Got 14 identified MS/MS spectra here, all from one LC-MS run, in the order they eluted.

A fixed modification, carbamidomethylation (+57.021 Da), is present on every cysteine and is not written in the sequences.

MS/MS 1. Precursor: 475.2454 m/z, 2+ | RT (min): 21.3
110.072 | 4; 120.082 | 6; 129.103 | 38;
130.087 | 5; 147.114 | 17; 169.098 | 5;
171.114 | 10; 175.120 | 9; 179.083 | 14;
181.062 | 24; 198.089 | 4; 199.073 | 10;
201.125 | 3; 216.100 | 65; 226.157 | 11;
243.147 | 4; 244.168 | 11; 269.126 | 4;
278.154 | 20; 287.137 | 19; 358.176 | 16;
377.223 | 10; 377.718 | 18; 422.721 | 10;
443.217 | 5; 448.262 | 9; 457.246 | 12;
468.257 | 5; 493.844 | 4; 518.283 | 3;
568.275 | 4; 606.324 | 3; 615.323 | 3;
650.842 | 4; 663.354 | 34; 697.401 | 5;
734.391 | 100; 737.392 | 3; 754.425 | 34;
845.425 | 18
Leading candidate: SQASQAVMK
Certainty: very high, 99%
Molecular formula: C38H68N12O14S; Neutral mass: 948.476 Da
Ions assigned: 129.103 y1-H2O; 130.087 y1-NH3; 147.114 y1; 171.114 internal-AV; 198.089 b2-H2O; 199.073 b2-NH3; 216.100 b2; 269.126 b3-H2O; 278.154 y2; 287.137 b3; 358.176 internal-ASQA; 377.223 y3; 422.721 y8-H2O 2+; 448.262 y4; 663.354 y6; 734.391 y7; 845.425 y8-NH3

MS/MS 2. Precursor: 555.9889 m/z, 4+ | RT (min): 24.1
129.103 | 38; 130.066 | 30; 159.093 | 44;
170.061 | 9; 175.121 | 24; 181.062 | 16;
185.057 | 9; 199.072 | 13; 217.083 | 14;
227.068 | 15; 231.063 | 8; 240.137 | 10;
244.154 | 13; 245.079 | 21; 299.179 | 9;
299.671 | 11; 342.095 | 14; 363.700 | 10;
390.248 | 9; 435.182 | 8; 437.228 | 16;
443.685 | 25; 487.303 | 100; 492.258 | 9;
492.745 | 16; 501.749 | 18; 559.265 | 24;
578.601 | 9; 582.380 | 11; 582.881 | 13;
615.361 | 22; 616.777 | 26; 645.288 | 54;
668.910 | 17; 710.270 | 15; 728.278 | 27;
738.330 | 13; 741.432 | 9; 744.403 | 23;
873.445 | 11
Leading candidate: EDDEKEWGDDEEEQPSKR
Certainty: very high, 99%
Molecular formula: C90H133N25O41; Neutral mass: 2219.926 Da
Ions assigned: 159.093 W immonium; 175.121 y1; 217.083 a2; 227.068 b2-H2O; 231.063 internal-DD; 244.154 y4 2+; 245.079 b2; 299.179 y5-H2O 2+; 299.671 y5-NH3 2+; 342.095 b3-H2O; 363.700 y6-H2O 2+; 390.248 y3; 437.228 y7 2+; 487.303 y4; 492.745 y8-H2O 2+; 501.749 y8 2+; 559.265 y9 2+; 615.361 y5; 616.777 y10 2+; 645.288 y11 2+; 728.278 b6-H2O; 738.330 y12 2+; 744.403 y6; 873.445 y7

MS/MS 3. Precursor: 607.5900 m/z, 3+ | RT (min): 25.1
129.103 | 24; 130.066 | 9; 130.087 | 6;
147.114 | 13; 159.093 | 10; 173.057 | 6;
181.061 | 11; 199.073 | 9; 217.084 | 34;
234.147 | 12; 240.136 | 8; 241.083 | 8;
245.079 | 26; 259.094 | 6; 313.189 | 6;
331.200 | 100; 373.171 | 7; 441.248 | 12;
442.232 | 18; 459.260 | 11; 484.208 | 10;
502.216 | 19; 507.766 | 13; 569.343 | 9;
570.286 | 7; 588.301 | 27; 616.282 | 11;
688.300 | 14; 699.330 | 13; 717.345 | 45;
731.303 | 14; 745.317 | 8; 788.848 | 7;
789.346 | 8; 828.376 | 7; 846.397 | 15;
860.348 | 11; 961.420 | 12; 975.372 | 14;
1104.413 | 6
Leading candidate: DEKEWGDDEEEQPSK
Certainty: very high, 99%
Molecular formula: C75H109N19O34; Neutral mass: 1819.748 Da
Ions assigned: 129.103 y1-H2O; 130.087 y1-NH3; 147.114 y1; 159.093 W immonium; 173.057 internal-GD; 217.084 a2; 234.147 y2; 241.083 internal-EE-H2O; 245.079 b2; 259.094 internal-EE; 313.189 y3-H2O; 331.200 y3; 373.171 b3; 441.248 y4-H2O; 442.232 y4-NH3; 459.260 y4; 484.208 b4-H2O; 502.216 b4; 570.286 y5-H2O; 588.301 y5; 688.300 b5; 699.330 y6-H2O; 717.345 y6; 745.317 b6; 788.848 y13 2+; 789.346 y13 2+ isotope; 828.376 y7-H2O; 846.397 y7; 860.348 b7; 961.420 y8; 975.372 b8; 1104.413 b9

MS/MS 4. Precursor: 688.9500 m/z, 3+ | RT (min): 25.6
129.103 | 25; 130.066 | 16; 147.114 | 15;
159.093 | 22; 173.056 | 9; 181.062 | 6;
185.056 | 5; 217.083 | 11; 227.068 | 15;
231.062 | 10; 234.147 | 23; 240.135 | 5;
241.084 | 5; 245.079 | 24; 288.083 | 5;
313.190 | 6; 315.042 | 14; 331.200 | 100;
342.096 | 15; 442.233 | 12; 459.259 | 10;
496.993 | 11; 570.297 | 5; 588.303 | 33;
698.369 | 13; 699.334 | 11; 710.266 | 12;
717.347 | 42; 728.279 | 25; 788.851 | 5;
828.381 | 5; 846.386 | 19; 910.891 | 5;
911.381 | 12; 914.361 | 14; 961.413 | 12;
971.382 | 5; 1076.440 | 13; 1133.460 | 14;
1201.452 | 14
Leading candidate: EDDEKEWGDDEEEQPSK
Certainty: very high, 99%
Molecular formula: C84H121N21O40; Neutral mass: 2063.828 Da
Ions assigned: 129.103 y1-H2O; 147.114 y1; 159.093 W immonium; 173.056 internal-GD; 217.083 a2; 227.068 b2-H2O; 231.062 internal-DD; 234.147 y2; 245.079 b2; 288.083 internal-GDD; 313.190 y3-H2O; 331.200 y3; 342.096 b3-H2O; 442.233 y4-NH3; 459.259 y4; 570.297 y5-H2O; 588.303 y5; 699.334 y6-H2O; 717.347 y6; 728.279 b6-H2O; 788.851 y13 2+; 828.381 y7-H2O; 846.386 y7; 910.891 y15 2+; 914.361 b7-H2O; 961.413 y8; 971.382 b8-H2O; 1076.440 y9; 1133.460 y10; 1201.452 b10-H2O

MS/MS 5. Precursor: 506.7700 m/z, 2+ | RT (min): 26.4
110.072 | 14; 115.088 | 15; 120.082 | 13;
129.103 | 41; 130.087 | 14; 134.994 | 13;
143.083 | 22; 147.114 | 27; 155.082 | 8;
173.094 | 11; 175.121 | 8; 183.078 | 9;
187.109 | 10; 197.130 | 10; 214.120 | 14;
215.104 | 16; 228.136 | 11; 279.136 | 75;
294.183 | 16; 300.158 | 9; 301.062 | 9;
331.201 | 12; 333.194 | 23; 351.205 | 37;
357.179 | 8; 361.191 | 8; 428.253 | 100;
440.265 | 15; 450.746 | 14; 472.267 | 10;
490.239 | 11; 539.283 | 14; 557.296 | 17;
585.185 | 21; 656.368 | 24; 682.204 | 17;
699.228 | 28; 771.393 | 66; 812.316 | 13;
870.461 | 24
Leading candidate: AAVDVEPPSK
Certainty: high, 90%
Molecular formula: C44H73N11O16; Neutral mass: 1011.525 Da
Ions assigned: 115.088 a2; 129.103 y1-H2O; 130.087 y1-NH3; 143.083 b2; 147.114 y1; 187.109 internal-VD-CO; 215.104 internal-VD; 331.201 y3; 357.179 b4; 428.253 y4; 539.283 y5-H2O; 557.296 y5; 656.368 y6; 771.393 y7; 870.461 y8

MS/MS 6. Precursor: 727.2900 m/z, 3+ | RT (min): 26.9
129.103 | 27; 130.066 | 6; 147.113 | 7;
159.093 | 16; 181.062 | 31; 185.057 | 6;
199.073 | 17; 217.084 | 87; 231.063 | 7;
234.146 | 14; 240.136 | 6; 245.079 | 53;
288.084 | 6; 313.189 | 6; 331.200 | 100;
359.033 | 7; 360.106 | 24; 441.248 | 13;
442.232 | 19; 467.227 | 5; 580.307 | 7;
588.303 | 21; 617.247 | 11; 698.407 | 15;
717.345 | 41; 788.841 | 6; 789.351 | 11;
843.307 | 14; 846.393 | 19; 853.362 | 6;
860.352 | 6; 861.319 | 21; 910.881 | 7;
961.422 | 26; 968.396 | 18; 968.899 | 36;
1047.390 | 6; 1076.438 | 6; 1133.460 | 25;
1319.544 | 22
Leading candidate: DEDDEKEWGDDEEEQPSK
Certainty: very high, 99%
Molecular formula: C88H126N22O43; Neutral mass: 2178.848 Da
Ions assigned: 129.103 y1-H2O; 147.113 y1; 159.093 W immonium; 217.084 a2; 231.063 internal-DD; 234.146 y2; 245.079 b2; 288.084 internal-GDD; 313.189 y3-H2O; 331.200 y3; 360.106 b3; 441.248 y4-H2O; 442.232 y4-NH3; 588.303 y5; 717.345 y6; 788.841 y13 2+; 843.307 b7-H2O; 846.393 y7; 853.362 y14 2+; 861.319 b7; 910.881 y15 2+; 961.422 y8; 968.396 y16 2+; 968.899 y16 2+ isotope; 1047.390 b8; 1076.438 y9; 1133.460 y10; 1319.544 y11

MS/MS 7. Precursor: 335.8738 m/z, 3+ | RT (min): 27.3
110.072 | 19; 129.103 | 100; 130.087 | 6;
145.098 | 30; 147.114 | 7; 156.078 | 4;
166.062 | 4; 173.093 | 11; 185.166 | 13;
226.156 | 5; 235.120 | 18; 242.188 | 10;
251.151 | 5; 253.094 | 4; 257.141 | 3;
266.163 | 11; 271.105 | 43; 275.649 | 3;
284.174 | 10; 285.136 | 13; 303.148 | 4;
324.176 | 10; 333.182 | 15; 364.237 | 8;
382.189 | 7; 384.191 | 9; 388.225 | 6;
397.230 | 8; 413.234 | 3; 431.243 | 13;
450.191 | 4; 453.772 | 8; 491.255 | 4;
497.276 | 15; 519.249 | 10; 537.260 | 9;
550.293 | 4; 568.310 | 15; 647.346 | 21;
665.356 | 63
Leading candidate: VLKPHFHK
Certainty: very high, 99%
Molecular formula: C49H76N14O9; Neutral mass: 1004.600 Da
Ions assigned: 110.072 H immonium; 129.103 y1-H2O; 130.087 y1-NH3; 147.114 y1; 185.166 a2; 266.163 y2-H2O; 284.174 y2; 333.182 y5 2+; 382.189 internal-PHF; 397.230 y6 2+; 413.234 y3-H2O; 431.243 y3; 453.772 y7 2+; 519.249 internal-PHFH; 550.293 y4-H2O; 665.356 y5

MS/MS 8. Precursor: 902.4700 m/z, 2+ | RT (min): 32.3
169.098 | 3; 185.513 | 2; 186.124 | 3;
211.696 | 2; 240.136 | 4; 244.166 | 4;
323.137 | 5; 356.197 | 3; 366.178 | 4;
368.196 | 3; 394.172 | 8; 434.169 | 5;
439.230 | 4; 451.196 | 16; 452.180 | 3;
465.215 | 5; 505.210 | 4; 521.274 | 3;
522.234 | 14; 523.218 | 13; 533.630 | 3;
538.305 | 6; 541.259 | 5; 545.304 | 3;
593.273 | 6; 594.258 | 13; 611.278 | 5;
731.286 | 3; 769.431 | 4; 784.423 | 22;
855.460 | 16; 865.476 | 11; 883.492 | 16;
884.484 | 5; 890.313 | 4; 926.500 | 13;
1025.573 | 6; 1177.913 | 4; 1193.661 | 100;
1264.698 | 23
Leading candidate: ENGPAAAPAVAAPAATEAPK
Certainty: high, 90%
Molecular formula: C78H126N22O27; Neutral mass: 1802.925 Da
Ions assigned: 169.098 internal-PA; 240.136 internal-PAA; 244.166 y2; 451.196 b5-H2O; 452.180 b5-NH3; 522.234 b6-H2O; 523.218 b6-NH3; 545.304 y5; 593.273 b7-H2O; 594.258 b7-NH3; 611.278 b7; 784.423 y8; 855.460 y9; 926.500 y10; 1025.573 y11; 1193.661 y13; 1264.698 y14

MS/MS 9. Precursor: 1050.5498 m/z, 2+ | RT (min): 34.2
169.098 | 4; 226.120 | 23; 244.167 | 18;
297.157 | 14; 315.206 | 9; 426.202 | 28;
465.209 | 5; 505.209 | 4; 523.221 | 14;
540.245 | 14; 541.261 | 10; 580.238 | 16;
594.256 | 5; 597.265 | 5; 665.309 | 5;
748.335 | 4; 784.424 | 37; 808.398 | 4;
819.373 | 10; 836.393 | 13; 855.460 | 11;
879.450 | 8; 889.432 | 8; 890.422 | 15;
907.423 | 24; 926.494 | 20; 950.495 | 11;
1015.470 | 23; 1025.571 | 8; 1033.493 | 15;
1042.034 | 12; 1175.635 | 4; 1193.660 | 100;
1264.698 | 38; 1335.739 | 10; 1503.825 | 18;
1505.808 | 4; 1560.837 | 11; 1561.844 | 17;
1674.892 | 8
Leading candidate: PQAENGPAAAPAVAAPAATEAPK
Certainty: very high, 99%
Molecular formula: C91H146N26O31; Neutral mass: 2099.085 Da
Ions assigned: 169.098 internal-PA; 226.120 b2; 244.167 y2; 297.157 b3; 315.206 y3; 426.202 b4; 523.221 b5-NH3; 540.245 b5; 541.261 internal-PAATEA; 580.238 b6-NH3; 597.265 b6; 748.335 b8-NH3; 784.424 y8; 808.398 a9; 819.373 b9-NH3; 836.393 b9; 855.460 y9; 889.432 b10-H2O; 907.423 b10; 926.494 y10; 1025.571 y11; 1042.034 precursor-NH3 2+; 1193.660 y13; 1264.698 y14; 1335.739 y15; 1503.825 y17; 1560.837 y18; 1561.844 y18 isotope; 1674.892 y19

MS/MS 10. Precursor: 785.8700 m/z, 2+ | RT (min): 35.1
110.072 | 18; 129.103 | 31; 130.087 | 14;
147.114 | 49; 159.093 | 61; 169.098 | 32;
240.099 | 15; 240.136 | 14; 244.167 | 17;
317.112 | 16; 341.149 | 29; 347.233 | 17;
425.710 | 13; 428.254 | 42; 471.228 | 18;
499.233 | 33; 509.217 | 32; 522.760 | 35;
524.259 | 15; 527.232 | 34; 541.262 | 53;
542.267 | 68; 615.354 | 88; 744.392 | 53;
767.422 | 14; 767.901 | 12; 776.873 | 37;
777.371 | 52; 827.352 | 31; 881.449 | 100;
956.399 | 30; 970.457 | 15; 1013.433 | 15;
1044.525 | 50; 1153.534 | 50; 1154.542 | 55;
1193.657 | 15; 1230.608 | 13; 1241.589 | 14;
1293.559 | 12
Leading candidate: [Gln->pyro-Glu]-QQTWYHEGPNSLK
Certainty: high, 90%
Molecular formula: C71H99N19O22; Neutral mass: 1569.725 Da
Ions assigned: 110.072 H immonium; 129.103 y1-H2O; 130.087 y1-NH3; 147.114 y1; 159.093 W immonium; 240.099 b2; 341.149 b3; 347.233 y3; 499.233 a4; 509.217 b4-H2O; 522.760 y9 2+; 527.232 b4; 615.354 y6; 744.392 y7; 776.873 precursor-H2O 2+; 777.371 precursor-NH3 2+; 827.352 b6; 881.449 y8; 956.399 b7; 1013.433 b8; 1044.525 y9; 1230.608 y10; 1293.559 b11-H2O

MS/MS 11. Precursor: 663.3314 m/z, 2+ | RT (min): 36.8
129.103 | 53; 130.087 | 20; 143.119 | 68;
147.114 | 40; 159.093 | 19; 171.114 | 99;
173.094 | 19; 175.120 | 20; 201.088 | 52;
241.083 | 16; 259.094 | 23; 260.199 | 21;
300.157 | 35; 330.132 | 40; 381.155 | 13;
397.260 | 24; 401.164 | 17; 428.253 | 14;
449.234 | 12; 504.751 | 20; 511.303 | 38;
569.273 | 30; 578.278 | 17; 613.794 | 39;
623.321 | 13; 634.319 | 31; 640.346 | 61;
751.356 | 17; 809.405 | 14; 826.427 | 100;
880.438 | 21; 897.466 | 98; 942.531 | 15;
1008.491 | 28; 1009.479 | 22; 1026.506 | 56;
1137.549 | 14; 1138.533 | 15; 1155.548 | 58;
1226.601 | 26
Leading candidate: VAEEAWENHLK
Certainty: very high, 99%
Molecular formula: C59H88N16O19; Neutral mass: 1324.648 Da
Ions assigned: 129.103 y1-H2O; 130.087 y1-NH3; 143.119 a2; 147.114 y1; 159.093 W immonium; 171.114 b2; 173.094 internal-AE-CO; 201.088 internal-AE; 241.083 internal-EE-H2O; 259.094 internal-EE; 260.199 y2; 300.157 b3; 330.132 internal-AEE; 381.155 internal-ENH; 397.260 y3; 449.234 y7 2+; 504.751 y8-H2O 2+; 511.303 y4; 569.273 y9-H2O 2+; 578.278 y9 2+; 613.794 y10 2+; 623.321 y5-NH3; 640.346 y5; 809.405 y6-NH3; 826.427 y6; 880.438 y7-NH3; 897.466 y7; 1008.491 y8-H2O; 1009.479 y8-NH3; 1026.506 y8; 1137.549 y9-H2O; 1138.533 y9-NH3; 1155.548 y9; 1226.601 y10

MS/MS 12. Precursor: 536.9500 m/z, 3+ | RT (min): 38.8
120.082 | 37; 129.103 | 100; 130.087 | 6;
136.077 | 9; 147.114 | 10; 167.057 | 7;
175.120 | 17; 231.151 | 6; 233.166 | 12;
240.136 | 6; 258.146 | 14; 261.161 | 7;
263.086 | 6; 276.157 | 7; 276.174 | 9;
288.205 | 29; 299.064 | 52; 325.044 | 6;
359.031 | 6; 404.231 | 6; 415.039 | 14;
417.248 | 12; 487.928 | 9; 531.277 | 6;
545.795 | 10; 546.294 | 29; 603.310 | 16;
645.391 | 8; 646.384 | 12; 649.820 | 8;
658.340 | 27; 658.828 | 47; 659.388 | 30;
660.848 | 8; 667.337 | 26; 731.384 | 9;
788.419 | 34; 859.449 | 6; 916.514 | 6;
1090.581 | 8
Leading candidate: FKQDSSKELEELR
Certainty: very high, 99%
Molecular formula: C69H113N19O25; Neutral mass: 1607.828 Da
Ions assigned: 120.082 F immonium; 175.120 y1; 240.136 internal-KE-H2O; 258.146 internal-KE; 276.174 b2; 288.205 y2; 404.231 b3; 417.248 y3; 487.928 y12 3+; 531.277 precursor-NH3 3+; 545.795 y9 2+; 546.294 y4; 603.310 y10 2+; 658.340 y11-H2O 2+; 658.828 y11-NH3 2+; 667.337 y11 2+; 731.384 y12 2+; 788.419 y6; 916.514 y7; 1090.581 y9

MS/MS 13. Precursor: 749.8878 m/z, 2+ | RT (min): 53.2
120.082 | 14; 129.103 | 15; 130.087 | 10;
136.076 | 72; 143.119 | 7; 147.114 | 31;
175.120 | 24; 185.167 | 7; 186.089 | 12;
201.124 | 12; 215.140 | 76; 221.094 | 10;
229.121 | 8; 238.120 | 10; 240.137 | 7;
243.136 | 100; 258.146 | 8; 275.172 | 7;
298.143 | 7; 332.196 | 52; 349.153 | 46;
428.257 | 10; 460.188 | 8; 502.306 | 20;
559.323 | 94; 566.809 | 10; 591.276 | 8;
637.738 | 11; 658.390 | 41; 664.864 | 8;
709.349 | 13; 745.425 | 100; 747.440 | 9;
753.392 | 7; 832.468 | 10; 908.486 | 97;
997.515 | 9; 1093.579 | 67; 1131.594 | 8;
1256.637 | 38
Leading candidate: LEYGQYSVGGIGQK
Certainty: very high, 99%
Molecular formula: C67H103N17O22; Neutral mass: 1497.761 Da
Ions assigned: 129.103 y1-H2O; 130.087 y1-NH3; 136.076 Y immonium; 147.114 y1; 186.089 internal-GQ; 215.140 a2; 221.094 internal-YG; 243.136 b2; 258.146 y2-NH3; 275.172 y2; 332.196 y3; 349.153 internal-YGQ; 428.257 y4-NH3; 502.306 y5; 559.323 y6; 591.276 b5; 658.390 y7; 745.425 y8; 908.486 y9; 1093.579 y11; 1256.637 y12

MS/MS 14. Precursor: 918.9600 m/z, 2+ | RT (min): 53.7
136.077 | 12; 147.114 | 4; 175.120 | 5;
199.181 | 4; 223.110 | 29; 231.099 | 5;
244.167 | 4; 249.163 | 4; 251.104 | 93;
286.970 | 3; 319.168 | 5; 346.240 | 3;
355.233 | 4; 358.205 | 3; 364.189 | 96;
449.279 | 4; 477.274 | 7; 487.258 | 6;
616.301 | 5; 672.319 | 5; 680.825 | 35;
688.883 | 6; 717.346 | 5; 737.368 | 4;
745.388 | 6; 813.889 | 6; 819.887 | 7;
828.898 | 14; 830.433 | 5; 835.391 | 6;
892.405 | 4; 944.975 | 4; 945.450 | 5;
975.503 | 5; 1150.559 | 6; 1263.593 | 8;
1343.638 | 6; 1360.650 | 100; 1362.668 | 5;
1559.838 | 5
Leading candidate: SYIIPNGFDLTEENPK
Certainty: very high, 99%
Molecular formula: C83H125N19O28; Neutral mass: 1835.905 Da
Ions assigned: 136.077 Y immonium; 147.114 y1; 223.110 a2; 231.099 internal-TE; 244.167 y2; 251.104 b2; 358.205 y3; 364.189 b3; 449.279 a4; 477.274 b4; 487.258 y4; 616.301 y5; 672.319 y12-NH3 2+; 680.825 y12 2+; 717.346 y6; 737.368 y13 2+; 745.388 b7; 830.433 y7; 945.450 y8; 1263.593 y11; 1360.650 y12

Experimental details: Origin (species): Homo sapiens. The spectra were recorded with HCD fragmentation.